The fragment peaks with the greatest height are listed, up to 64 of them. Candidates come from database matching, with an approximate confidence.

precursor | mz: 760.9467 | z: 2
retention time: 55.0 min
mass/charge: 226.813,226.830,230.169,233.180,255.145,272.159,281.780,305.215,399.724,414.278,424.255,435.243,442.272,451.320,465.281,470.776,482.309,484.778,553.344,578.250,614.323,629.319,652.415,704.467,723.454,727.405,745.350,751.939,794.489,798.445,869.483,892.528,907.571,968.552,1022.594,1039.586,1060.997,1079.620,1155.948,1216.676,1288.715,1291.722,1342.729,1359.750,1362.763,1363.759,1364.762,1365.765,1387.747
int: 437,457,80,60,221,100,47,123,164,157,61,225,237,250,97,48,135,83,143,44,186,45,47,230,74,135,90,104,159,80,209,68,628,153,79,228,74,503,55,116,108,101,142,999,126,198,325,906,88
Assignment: (tmtpro)-HGDLAAVAPLPR
Estimated confidence: 99%
Could also be: none found
Modified residues: a TMTpro tag on the N-terminus | Formula: C62[13C]7H114N18[15N]2O18 | Precursor error: -0.5 ppm | Share of listed intensity explained: 43% | Bonds covered: 8 of 11 | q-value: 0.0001 | Precursor neutral mass: 1519.879 Da
Fragment assignments: y4 = 482.309, y5 = 553.344, y6 = 652.415, y7 = 723.454, y8 = 794.489, y9 = 907.571, y10 = 1022.594, y11 = 1079.620, b1 = 442.272, b3 = 614.323, b4 = 727.405, b5 = 798.445, b6 = 869.483, b6++ = 435.243, b7 = 968.552, b7++ = 484.778, b8 = 1039.586, y2-NH3 = 255.145, y4-NH3 = 465.281, a1 = 414.278, p-H2O++ = 751.939, tag ion = 305.215

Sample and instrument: Digestion enzyme: trypsin. Instrument: Orbitrap Fusion Lumos.